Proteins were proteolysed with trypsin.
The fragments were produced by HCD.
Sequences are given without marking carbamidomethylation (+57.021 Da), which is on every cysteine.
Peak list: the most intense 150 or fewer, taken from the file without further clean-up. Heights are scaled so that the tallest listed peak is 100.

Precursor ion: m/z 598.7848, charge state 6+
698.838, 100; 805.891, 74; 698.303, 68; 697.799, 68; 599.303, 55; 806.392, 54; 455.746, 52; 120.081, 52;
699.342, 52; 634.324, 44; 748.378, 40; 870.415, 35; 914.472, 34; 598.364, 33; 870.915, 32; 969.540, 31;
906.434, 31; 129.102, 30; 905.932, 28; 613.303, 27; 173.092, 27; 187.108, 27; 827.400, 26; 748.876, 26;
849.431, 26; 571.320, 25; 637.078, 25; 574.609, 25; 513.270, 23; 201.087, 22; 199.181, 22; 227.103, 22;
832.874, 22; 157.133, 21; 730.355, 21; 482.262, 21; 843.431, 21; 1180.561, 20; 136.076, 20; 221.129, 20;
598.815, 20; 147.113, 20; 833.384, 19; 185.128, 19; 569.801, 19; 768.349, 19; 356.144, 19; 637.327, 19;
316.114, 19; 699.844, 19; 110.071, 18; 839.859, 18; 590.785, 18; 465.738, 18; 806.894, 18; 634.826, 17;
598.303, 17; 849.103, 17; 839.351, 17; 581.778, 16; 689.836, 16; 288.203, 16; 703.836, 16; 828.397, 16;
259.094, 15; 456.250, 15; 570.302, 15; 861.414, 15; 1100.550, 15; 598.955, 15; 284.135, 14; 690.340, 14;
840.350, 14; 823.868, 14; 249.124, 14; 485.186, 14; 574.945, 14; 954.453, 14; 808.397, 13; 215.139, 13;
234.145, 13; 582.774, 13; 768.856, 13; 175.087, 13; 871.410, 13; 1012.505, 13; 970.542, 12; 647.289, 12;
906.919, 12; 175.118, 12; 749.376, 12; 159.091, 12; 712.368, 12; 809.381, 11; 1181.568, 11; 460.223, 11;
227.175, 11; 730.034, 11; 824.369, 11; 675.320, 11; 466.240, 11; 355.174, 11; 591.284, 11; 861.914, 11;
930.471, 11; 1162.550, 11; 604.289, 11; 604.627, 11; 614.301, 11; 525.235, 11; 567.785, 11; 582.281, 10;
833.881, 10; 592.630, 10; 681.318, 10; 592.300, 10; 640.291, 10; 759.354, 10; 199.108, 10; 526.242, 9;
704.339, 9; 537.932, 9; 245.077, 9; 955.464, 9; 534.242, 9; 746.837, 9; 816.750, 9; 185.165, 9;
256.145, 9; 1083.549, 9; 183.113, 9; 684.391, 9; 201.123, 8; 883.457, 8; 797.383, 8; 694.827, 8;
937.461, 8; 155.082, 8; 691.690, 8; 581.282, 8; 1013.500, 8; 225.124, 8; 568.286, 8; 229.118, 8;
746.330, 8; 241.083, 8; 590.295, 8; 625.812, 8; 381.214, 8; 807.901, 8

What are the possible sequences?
{"EAGHGTQKEEIPEEELAEDVEEIDHAERELR": "firm, 99%"}

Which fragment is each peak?
* 110.071 = Imm-H
* 157.133 = internal LA-CO
* 173.092 = a2
* 175.118 = y1
* 185.128 = internal LA
* 199.108 = internal PE-CO
* 201.087 = b2
* 201.123 = internal VE-CO
* 227.103 = internal PE
* 229.118 = internal VE
* 241.083 = internal EE-H2O
* 245.077 = internal ED
* 259.094 = internal EE
* 288.203 = y2
* 316.114 = internal AED
* 356.144 = internal PEE
* 455.746 = y7^2
* 456.250 = y7^2 13C
* 485.186 = internal PEEE
* 525.235 = b10-H2O^2
* 534.242 = b10^2
* 569.801 = y9^2
* 570.302 = y9^2 13C
* 581.778 = b11-H2O^2
* 582.281 = b11-H2O^2 13C
* 590.785 = b11^2
* 591.284 = b11^2 13C
* 604.289 = y15^3
* 604.627 = y15^3 13C
* 625.812 = y10-NH3^2
* 634.324 = y10^2
* 634.826 = y10^2 13C
* 689.836 = y11-H2O^2
* 690.340 = y11-H2O^2 13C
* 694.827 = b13-H2O^2
* 698.838 = y11^2
* 699.342 = y11^2 13C
* 699.844 = y11^2 13C2
* 703.836 = b13^2
* 704.339 = b13^2 13C
* 748.378 = y12^2
* 748.876 = y12^2 13C
* 749.376 = y12^2 13C2
* 759.354 = b14-H2O^2
* 768.349 = b14^2
* 768.856 = b14^2 13C
* 797.383 = y13-NH3^2
* 805.891 = y13^2
* 806.392 = y13^2 13C
* 806.894 = y13^2 13C2
* 809.381 = b8
* 823.868 = b15-H2O^2
* 824.369 = b15-H2O^2 13C
* 832.874 = b15^2
* 861.414 = y14-H2O^2
* 861.914 = y14-H2O^2 13C
* 870.415 = y14^2
* 870.915 = y14^2 13C
* 871.410 = y14^2 13C2
* 905.932 = y15^2
* 906.434 = y15^2 13C
* 1162.550 = b11-H2O
* 1180.561 = b11
* 1181.568 = b11 13C